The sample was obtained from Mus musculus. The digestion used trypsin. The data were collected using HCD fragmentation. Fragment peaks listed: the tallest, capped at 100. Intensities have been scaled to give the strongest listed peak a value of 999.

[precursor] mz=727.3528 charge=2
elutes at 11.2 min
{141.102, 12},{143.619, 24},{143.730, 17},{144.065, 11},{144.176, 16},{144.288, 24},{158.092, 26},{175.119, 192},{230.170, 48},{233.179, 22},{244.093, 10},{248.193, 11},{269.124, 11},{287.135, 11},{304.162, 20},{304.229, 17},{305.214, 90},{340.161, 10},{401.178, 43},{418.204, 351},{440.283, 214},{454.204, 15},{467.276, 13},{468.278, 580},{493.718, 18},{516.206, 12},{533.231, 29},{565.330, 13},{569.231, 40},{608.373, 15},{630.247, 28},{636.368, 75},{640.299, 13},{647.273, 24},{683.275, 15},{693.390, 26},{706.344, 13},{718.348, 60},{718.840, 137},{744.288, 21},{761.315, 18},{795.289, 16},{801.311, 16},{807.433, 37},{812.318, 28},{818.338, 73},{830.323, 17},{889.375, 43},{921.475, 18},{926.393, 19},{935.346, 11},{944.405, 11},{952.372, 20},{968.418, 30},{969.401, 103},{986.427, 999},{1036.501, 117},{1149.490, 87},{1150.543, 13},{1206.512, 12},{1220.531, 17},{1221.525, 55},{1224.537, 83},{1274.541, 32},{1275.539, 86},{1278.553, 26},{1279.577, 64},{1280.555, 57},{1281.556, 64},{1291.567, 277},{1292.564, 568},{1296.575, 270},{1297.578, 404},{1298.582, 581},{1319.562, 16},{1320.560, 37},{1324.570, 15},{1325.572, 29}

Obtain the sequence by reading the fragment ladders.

The precursor at m/z 727.3528 with charge 2+ has a neutral mass of 1452.691 Da.

y ladder, starting at 19.018 for water plus a proton, read from the C-terminus:
y1 175.119: +156.101 = R
y2 304.162: +129.043 = E
y3 418.204: +114.042 = N
y4 533.231: +115.027 = D
y5 647.273: +114.042 = N
y6 761.315: +114.042 = N
y7 818.338: +57.023 = G
y8 889.375: +71.037 = A
y9 986.427: +97.052 = P
Last y -> MH+ (whole peptide): 467.27 = Y with the terminal +304.21

With a proton (1.007) as the starting point, the b ladder from the N-terminus reads:
b1 468.278: +467.271 = Y with the terminal +304.21
b2 565.330: +97.052 = P
b3 636.368: +71.038 = A
b4 693.390: +57.022 = G
b5 807.433: +114.043 = N
b6 921.475: +114.042 = N
b7 1036.501: +115.026 = D
b8 1150.543: +114.042 = N
b9 1279.577: +129.034 = E
Difference between MH+ less water and the last b ion: 156.11 = R

The peptide comes out as (+304.21)-YPAGNNDNER, calculated mass 1452.692 Da.

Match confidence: 99%
Fragment matches:
158.09  y1-17
175.12  y1
244.09  internal NE
287.14  y2-17
304.16  y2
305.21  tag ion
340.16  internal PAGN
401.18  y3-17
418.20  y3
440.28  a1
454.20  internal PAGNN
468.28  b1
493.72  y9(2+)
516.21  y4-17
533.23  y4
565.33  b2
569.23  internal PAGNND
608.37  a3
630.25  y5-17
636.37  b3
647.27  y5
693.39  b4
718.35  precursor-18(2+)
718.84  precursor-17(2+)
744.29  y6-17
761.32  y6
801.31  y7-17
807.43  b5
818.34  y7
889.38  y8
921.48  b6
968.42  y9-18
969.40  y9-17
986.43  y9
1036.50  b7
1150.54  b8
1279.58  b9